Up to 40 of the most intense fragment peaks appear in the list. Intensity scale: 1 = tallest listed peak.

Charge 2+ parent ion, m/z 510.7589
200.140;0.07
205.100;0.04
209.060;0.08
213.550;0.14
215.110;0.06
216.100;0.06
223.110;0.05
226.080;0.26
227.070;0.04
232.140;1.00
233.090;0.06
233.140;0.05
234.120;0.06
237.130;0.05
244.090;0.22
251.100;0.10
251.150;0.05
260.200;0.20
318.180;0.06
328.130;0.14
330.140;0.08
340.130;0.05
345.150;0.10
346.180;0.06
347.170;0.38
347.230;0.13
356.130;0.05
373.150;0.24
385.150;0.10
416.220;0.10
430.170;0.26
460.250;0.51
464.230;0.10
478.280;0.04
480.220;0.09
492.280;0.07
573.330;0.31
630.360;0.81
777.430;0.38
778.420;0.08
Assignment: ENFGLIDGR (prob. 99%)
Cleavages seen: 6 of 8
Precursor neutral mass: 1019.503 Da
Peak annotations: 215.110 = y2-NH3, 216.100 = a2, 226.080 = b2-H2O, 227.070 = b2-NH3, 232.140 = y2, 244.090 = b2, 318.180 = int FGL, 330.140 = y3-NH3, 347.170 = y3, 373.150 = b3-H2O, 430.170 = b4-H2O, 460.250 = y4, 573.330 = y5, 630.360 = y6, 777.430 = y7

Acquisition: Source organism: Rattus norvegicus. Proteins were digested with trypsin. Mass spectrometer used: Q Exactive HF-X.